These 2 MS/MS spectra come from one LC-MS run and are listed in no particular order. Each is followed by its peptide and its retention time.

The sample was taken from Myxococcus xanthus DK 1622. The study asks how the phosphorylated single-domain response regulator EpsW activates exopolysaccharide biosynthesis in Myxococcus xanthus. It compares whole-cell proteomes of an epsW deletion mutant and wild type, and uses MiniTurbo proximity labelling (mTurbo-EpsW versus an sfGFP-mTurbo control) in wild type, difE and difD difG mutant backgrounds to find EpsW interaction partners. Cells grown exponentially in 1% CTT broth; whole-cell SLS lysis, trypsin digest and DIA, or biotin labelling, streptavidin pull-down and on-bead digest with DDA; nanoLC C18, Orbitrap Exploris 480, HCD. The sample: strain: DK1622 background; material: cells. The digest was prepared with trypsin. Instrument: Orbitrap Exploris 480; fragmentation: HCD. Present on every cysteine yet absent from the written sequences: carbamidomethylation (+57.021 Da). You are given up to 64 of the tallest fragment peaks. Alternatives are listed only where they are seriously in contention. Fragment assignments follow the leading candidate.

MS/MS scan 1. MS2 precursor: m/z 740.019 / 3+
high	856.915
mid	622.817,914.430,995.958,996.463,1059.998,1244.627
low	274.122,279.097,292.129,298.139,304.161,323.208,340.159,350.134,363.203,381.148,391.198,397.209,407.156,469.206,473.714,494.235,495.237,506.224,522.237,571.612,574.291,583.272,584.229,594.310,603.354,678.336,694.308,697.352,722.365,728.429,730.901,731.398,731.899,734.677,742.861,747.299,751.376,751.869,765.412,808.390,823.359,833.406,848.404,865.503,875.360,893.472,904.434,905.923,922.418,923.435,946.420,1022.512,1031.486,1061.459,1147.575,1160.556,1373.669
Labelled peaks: 304.161 = y2 +ER; 823.359 = y6; 922.418 = y7 +V; 1147.575 = y9 +PK; 574.291 = y9++; 1244.627 = y10 +P; 622.817 = y10++; 1373.669 = y11 +E; 808.390 = y13++ +NQ; 856.915 = y14++ +P; 914.430 = y15++ +D; 995.958 = y16++ +Y; 1031.486 = y17++ +A; 1059.998 = y18++ +G; 391.198 = b4; 506.224 = b5 +D; 678.336 = y11-H2O++; 742.861 = y12-NH3++; 848.404 = y14-NH3++; 905.923 = y15-NH3++; 363.203 = a4; 279.097 = YD internal; 292.129 = GAY internal; 323.208 = PPK internal; 340.159 = PNQ internal; 350.134 = AYD internal; 407.156 = GAYD internal; 469.206 = PNQE internal; 996.463 = y16++ isotope
Candidate: VGAYDPNQEPPKVEFNEER (high, 99%)
Retention time: 19.7 min

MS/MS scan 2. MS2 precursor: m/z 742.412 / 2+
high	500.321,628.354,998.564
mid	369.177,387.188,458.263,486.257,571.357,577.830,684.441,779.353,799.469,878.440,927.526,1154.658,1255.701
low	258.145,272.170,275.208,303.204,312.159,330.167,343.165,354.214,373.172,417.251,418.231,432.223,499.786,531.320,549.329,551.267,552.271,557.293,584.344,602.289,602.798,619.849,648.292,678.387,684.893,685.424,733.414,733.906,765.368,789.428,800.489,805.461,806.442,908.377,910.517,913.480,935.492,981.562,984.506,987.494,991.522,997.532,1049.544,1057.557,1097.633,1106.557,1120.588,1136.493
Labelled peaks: 275.208 = y2 +KK; 500.321 = y4 +PQ; 571.357 = y5 +A; 684.441 = y6 +L; 799.469 = y7 +D; 927.526 = y8 +Q; 998.564 = y9 +A; 499.786 = y9++; 1097.633 = y10 +V; 1154.658 = y11 +G; 577.830 = y11++; 1255.701 = y12 +T; 628.354 = y12++; 684.893 = y13++ +I; 330.167 = b3 +DIT; 387.188 = b4 +G; 486.257 = b5 +V; 557.293 = b6 +A; 984.506 = b10; 312.159 = b3-H2O; 369.177 = b4-H2O; 458.263 = a5; 258.145 = TGV internal; 354.214 = PQK internal
Candidate: DITGVAQDLAPQKK (high, 99%)
Retention time: 27.3 min